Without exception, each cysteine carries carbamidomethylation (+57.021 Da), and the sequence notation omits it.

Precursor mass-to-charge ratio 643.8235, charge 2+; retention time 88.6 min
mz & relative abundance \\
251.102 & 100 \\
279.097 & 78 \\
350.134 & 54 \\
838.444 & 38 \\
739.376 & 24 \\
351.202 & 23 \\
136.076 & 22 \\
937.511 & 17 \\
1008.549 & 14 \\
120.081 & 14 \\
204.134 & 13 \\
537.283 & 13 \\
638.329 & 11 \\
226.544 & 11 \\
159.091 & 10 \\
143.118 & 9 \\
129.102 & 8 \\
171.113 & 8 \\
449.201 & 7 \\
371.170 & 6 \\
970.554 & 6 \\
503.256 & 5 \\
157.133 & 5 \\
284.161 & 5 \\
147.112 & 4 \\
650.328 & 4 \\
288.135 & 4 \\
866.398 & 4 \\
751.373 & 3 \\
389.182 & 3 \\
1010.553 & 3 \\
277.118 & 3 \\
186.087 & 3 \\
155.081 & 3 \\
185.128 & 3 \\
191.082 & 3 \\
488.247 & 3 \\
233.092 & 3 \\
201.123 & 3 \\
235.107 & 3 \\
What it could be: {"DYAVVTTWFGK": "99%"}
Calculated monoisotopic mass: 1285.6343 Da | Error: -1.4 ppm | Share of listed intensity explained: 89% | Bonds covered: 9 of 10 | Observed mass: 1285.632 Da | Order not fixed by the main ion series: D1-Y2
Fragment matches: 120.081 = imm F; 129.102 = y1-H2O; 136.076 = imm Y; 143.118 = int. AV-CO; 147.112 = y1; 159.091 = imm W; 171.113 = int. AV; 201.123 = int. VT; 204.134 = y2; 235.107 = int. YA; 251.102 = a2; 279.097 = b2; 288.135 = int. TW; 350.134 = b3; 351.202 = y3; 371.170 = int. TTW-H2O; 389.182 = int. TTW; 449.201 = b4; 488.247 = int. VTTW; 537.283 = y4; 638.329 = y5; 739.376 = y6; 838.444 = y7; 937.511 = y8; 1008.549 = y9

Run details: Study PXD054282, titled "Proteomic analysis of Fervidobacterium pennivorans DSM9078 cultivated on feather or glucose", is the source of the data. Taxonomy: Fervidobacterium pennivorans DSM 9078. Conditions of this sample: strain: DSM 9078; genome: CP003260. Protease used: trypsin. Tandem mass spectra were obtained on Orbitrap Exploris 480.